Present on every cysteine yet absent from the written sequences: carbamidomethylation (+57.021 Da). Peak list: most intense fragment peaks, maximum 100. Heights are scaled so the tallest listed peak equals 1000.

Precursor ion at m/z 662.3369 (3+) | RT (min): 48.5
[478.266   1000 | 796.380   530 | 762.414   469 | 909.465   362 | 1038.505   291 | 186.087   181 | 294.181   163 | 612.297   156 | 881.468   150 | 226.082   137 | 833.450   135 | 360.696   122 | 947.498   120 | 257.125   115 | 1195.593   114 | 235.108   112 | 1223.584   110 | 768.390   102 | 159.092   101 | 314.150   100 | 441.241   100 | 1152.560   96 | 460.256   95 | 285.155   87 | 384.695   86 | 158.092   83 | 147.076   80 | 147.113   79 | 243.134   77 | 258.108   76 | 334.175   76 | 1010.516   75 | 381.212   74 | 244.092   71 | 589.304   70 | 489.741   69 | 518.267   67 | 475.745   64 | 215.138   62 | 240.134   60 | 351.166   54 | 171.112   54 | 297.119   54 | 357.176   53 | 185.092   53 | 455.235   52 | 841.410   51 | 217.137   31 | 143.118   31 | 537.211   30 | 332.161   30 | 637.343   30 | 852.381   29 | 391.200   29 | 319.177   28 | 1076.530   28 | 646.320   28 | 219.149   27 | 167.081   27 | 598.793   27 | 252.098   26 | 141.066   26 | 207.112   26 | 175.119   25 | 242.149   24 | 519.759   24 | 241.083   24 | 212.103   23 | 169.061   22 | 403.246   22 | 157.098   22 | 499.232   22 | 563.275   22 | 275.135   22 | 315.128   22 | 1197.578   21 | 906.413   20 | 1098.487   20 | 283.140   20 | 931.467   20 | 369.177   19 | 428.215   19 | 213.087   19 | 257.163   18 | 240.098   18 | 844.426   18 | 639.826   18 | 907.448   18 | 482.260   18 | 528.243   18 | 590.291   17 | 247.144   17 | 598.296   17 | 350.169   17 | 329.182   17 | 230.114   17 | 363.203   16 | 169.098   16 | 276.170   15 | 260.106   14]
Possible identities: {"FVRDFMLENAVGQPSFK": "99%"}
PTMs: none; Formula: C91H137N23O25S; Error: +0.6 ppm; Matched intensity: 75%; Backbone bonds with an ion: 12 of 16; Stretches of unproven order: F1-V2, F5-M6, V11-Q13
Assignments: y(4) (478.266), b(6) (796.380), y(7) (762.414), b(7) (909.465), b(8) (1038.505), int. NA (186.087), y(2) (294.181), b(10)++ (612.297), a(7) (881.468), int. EN-H2O (226.082), y(8) (833.450), y(9) (947.498), a(10) (1195.593), int. SF (235.108), b(10) (1223.584), a(6) (768.390), int. PSF-H2O (314.150), y(4)-H2O (460.256), int. NAV (285.155), int. NA-CO (158.092), y(1) (147.113), int. LE (243.134), a(8) (1010.516), y(3) (381.212), int. EN (244.092), y(5)-NH3 (589.304), b(4) (518.267), int. LE-CO (215.138), int. AV (171.112), int. ENA-H2O (297.119), int. LEN (357.176), int. PS (185.092), b(7)++ (455.235), int. AV-CO (143.118), int. PSF (332.161), y(10) (1076.530), y(6)-NH3 (646.320), a(2) (219.149), int. PS-H2O (167.081), int. SF-CO (207.112), b(8)++ (519.759), b(3) (403.246), int. VG (157.098), int. ENA (315.128), int. GQP (283.140), int. LENA (428.215), b(2) (247.144), y(3)-H2O (363.203), y(2)-H2O (276.170)

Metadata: Organism(s): Caulobacter vibrioides. Sample details: strain: NA1000 derivative; material: cells; extract: anti-FLAG co-immunoprecipitation after formaldehyde crosslinking. The proteins had been digested by trypsin. For these measurements the instrument was Q Exactive Plus and fragmentation was done by HCD.